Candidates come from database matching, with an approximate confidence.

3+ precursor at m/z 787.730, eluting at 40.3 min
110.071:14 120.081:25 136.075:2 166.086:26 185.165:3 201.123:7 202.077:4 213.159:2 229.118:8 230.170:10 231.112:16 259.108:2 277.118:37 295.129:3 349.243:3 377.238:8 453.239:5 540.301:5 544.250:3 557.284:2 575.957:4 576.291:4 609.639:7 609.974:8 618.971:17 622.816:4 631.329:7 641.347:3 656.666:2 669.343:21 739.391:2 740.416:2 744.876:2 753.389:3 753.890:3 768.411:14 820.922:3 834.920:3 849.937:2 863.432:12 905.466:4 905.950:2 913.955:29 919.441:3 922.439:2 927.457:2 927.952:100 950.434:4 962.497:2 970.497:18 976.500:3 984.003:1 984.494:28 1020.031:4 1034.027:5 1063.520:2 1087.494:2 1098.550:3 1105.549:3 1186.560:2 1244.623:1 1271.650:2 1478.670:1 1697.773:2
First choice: [TMT6plex]-FYEVHAERPFYGELVEF (very high, 99%)
Elemental formula: C111[13C]4H158N23[15N]O30; Share of listed intensity explained: 72%; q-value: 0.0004; From protein: Nucleoside diphosphate kinase (ndk, A0A0N0IW66); Location: 49-65; Peptide ends: one end was not made by the enzyme; Residues the ladder does not order: P9-F10
Fragment ions: 110.071 (immonium H) | 120.081 (immonium F) | 136.075 (immonium Y) | 166.086 (y1) | 185.165 (internal LV-CO) | 201.123 (internal EV-CO) | 213.159 (internal LV) | 229.118 (internal EV) | 230.170 (cleaved tag) | 277.118 (y2-H2O) | 295.129 (y2) | 349.243 (a1) | 377.238 (b1) | 453.239 (b5^2) | 540.301 (b2) | 622.816 (b8-NH3^2) | 631.329 (b8^2) | 641.347 (a3) | 669.343 (b3) | 740.416 (a4) | 744.876 (b10-NH3^2) | 753.389 (b10^2) | 753.890 (b10^2+i) | 768.411 (b4) | 834.920 (b11^2) | 863.432 (b12^2) | 905.466 (b5) | 919.441 (b13-NH3^2) | 927.952 (b13^2) | 976.500 (b6) | 984.494 (b14^2) | 1034.027 (b15^2) | 1098.550 (b16^2) | 1105.549 (b7) | 1244.623 (b8-NH3)

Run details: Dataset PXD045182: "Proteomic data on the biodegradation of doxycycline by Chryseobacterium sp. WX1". Organism: Chryseobacterium sp. P567. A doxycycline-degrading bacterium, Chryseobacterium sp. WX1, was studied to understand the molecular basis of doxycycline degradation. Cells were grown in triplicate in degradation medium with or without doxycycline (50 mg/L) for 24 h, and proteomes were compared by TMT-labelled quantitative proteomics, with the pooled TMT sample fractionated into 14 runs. Digestion enzyme: trypsin. The measurements used Orbitrap Exploris 480 as the mass spectrometer and HCD for fragmentation.